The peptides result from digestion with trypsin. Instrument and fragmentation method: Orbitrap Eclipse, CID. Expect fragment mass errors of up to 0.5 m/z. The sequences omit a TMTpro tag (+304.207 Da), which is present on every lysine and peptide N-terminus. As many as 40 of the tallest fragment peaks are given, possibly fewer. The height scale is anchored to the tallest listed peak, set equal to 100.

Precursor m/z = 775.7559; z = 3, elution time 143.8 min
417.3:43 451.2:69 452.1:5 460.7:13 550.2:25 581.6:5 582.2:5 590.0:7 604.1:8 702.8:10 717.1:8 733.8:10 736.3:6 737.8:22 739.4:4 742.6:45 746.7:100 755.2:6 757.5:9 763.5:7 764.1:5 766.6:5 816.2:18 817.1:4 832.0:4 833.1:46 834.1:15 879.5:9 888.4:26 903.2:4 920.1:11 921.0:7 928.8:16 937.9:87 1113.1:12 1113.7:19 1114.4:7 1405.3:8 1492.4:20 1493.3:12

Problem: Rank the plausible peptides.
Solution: DAIIVSGDSDQSPWVK, 99%

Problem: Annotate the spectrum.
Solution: b12++ 746.7 | b15++ 937.9 | y1+ 451.2 | y4+ 833.1 | y4++ 417.3 | b14++ 888.4 | y2+ 550.2 | b12-H2O++ 737.8 | b12+ 1492.4 | b5+ 816.2 | b15-H2O++ 928.8 | y4+ 13C 834.1 | y5++ 460.7 | b12+ 13C 1493.3 | y5+ 920.1 | b14-H2O++ 879.5 | b4+ 717.1 | b3+ 604.1 | y5+ 13C 921.0 | y3+ 736.3 | y11++ 755.2 | y1+ 13C 452.1 | b9++ 581.6 | b5+ 13C 817.1

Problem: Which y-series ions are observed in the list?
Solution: y1, y2, y3, y4, y5 and y11.

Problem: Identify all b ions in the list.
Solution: b3, b4, b5, b9, b12, b14 and b15.

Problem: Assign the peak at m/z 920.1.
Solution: Peak m/z 920.1 -> y5+: the last 5 residues (SPWVK), charge 1+.